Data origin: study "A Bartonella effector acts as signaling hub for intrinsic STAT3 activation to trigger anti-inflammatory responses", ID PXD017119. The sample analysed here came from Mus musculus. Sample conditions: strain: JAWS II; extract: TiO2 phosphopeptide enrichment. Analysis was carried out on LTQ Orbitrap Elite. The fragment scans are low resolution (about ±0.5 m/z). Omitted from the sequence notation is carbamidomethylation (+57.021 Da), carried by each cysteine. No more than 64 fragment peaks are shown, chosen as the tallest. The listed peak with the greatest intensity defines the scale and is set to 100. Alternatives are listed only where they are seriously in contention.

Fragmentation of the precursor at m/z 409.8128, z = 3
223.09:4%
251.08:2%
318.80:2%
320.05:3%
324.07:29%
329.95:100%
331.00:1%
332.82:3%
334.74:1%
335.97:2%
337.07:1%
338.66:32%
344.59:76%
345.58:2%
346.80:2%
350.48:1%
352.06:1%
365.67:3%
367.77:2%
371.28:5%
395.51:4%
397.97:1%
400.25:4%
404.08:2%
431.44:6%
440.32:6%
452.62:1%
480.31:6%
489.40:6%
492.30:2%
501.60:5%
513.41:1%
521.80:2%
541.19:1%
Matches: no confident match
Precursor neutral mass: 1226.417 Da